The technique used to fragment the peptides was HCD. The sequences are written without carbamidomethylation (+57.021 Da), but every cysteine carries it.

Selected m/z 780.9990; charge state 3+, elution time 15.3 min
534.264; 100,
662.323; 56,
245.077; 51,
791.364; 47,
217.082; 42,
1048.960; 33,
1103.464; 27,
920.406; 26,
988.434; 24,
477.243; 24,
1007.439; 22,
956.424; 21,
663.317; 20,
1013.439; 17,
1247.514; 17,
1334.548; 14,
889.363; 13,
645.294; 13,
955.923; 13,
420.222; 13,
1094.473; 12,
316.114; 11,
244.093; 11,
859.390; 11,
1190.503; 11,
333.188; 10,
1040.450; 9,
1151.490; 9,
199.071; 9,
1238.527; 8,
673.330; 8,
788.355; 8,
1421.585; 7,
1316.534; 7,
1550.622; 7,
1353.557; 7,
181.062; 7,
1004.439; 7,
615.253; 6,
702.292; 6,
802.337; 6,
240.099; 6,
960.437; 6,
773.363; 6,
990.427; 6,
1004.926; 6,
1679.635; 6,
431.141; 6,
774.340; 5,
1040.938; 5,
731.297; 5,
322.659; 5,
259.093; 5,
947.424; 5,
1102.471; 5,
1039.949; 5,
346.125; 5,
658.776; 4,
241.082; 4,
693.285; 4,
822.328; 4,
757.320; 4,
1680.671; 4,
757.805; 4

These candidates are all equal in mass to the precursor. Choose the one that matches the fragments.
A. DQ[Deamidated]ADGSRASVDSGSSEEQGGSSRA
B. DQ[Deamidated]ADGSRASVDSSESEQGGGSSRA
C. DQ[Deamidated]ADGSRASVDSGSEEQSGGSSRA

A, DQ[Deamidated]ADGSRASVDSGSSEEQGGSSRA. Matched ions (b and y): 28 for A, 19 for B and 23 for C.

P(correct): 0.99
Matched peaks:
y3 +SRA 333.188
y4 +S 420.222
y5 +G 477.243
y6 +G 534.264
y7 +Q 662.323
y8 +E 791.364
y9 +E 920.406
y10 +S 1007.439
y11 +S 1094.473
y12 +G 1151.490
y13 +S 1238.527
y14 +D 1353.557
y20++ 955.923
y21++ +D 1013.439
y22++ +A 1048.960
b2 +DQ[Deamidated] 245.077
b3 +A 316.114
b4 +D 431.141
b7 +GSR 731.297
b8 +A 802.337
b9 +S 889.363
b10 +V 988.434
b11 +D 1103.464
b12 +S 1190.503
b13 +G 1247.514
b14 +S 1334.548
b15 +S 1421.585
b16 +E 1550.622
y7-NH3 645.294
y7-H2O++ 322.659
y8-H2O 773.363
y8-NH3 774.340
y20-NH3++ 947.424
y21-H2O++ 1004.439
y21-NH3++ 1004.926
y22-H2O++ 1039.949
y22-NH3++ 1040.450
b13-H2O++ 615.253
b14-H2O 1316.534
b14-H2O++ 658.776
b15-H2O++ 702.292
a2 217.082
a10 960.437
internal EE-H2O 241.082
internal ADG 244.093
internal EE 259.093
internal SEE 346.125
y20++ M+1 956.424